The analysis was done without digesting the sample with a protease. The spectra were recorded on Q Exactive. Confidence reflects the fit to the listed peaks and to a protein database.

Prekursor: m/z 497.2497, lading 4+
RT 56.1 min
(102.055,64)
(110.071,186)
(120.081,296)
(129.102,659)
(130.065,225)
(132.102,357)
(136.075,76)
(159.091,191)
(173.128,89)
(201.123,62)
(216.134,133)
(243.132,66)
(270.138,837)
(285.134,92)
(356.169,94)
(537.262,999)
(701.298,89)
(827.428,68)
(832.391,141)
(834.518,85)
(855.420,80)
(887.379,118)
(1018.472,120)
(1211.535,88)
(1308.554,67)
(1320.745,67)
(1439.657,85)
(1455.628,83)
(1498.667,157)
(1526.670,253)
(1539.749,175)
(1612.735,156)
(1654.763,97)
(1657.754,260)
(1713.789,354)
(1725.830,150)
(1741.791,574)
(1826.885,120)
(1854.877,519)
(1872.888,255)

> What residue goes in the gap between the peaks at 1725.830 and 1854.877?
Subtraction gives 129.047, which matches the residue mass of glutamate (E) (129.043).

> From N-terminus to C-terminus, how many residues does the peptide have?
16 residues.

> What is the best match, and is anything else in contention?
ISKAFHFHWGGRDWEL
Conf.: secure, 99%

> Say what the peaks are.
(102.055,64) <Imm-E>
(110.071,186) <Imm-H>
(120.081,296) <Imm-F>
(129.102,659) <unassigned>
(130.065,225) <unassigned>
(132.102,357) <y1>
(136.075,76) <unassigned>
(159.091,191) <Imm-W>
(173.128,89) <a2>
(201.123,62) <b2>
(216.134,133) <unassigned>
(243.132,66) <y2-H2O>
(270.138,837) <unassigned>
(285.134,92) <unassigned>
(356.169,94) <internal AFH>
(537.262,999) <unassigned>
(701.298,89) <unassigned>
(827.428,68) <unassigned>
(832.391,141) <y7>
(834.518,85) <unassigned>
(855.420,80) <unassigned>
(887.379,118) <unassigned>
(1018.472,120) <y8>
(1211.535,88) <unassigned>
(1308.554,67) <unassigned>
(1320.745,67) <unassigned>
(1439.657,85) <y11>
(1455.628,83) <unassigned>
(1498.667,157) <unassigned>
(1526.670,253) <unassigned>
(1539.749,175) <b13>
(1612.735,156) <unassigned>
(1654.763,97) <unassigned>
(1657.754,260) <y13>
(1713.789,354) <unassigned>
(1725.830,150) <b14>
(1741.791,574) <unassigned>
(1826.885,120) <a15>
(1854.877,519) <b15>
(1872.888,255) <y15>

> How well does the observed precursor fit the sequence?
Calc. m/z 497.2497, error 0.0 ppm.

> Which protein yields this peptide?
Carbonic anhydrase 6 (Ca6, P18761), residues 105 to 120 (not unique: other genes encoding it, 1).